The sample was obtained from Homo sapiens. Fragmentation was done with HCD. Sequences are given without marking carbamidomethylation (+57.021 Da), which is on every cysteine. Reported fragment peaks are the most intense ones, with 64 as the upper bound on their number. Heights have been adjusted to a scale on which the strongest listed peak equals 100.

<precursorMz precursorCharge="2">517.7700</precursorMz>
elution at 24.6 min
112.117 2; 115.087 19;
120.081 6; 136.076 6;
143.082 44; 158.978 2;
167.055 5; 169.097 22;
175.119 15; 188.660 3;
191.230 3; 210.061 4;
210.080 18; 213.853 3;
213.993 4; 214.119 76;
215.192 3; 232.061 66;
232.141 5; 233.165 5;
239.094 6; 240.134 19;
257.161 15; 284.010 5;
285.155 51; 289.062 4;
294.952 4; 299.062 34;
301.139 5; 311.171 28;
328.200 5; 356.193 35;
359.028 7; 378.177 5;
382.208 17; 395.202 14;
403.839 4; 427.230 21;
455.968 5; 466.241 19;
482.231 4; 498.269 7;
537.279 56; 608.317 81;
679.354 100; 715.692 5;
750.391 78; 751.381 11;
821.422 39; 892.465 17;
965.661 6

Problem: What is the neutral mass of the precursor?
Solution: 1033.525 Da, calculated as (m/z − 1.00728) × 2.

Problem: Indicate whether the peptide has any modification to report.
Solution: No reportable modification.

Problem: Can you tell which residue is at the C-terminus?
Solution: Arginine, i.e. R.

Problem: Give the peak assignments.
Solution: y7 at 679.35, y6 at 608.32, y8 at 750.39, b3 at 214.12, y5 at 537.28, b4 at 285.16, b2 at 143.08, y9 at 821.42, b5 at 356.19, b6 at 427.23, a2 at 115.09, y4 at 466.24, y10 at 892.47, a4 at 257.16, y1 at 175.12, y3 at 395.20, b7 at 498.27, imm. Y at 136.08, y3-NH3 at 378.18, y2 at 232.14, a5 at 328.20

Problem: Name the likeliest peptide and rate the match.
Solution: AAAAAAAAAYGR (highly likely)

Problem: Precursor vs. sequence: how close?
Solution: Taking 517.7725 as the calculated m/z, the error equals -4.9 ppm.

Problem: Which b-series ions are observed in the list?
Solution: b2, b3, b4, b5, b6 and b7.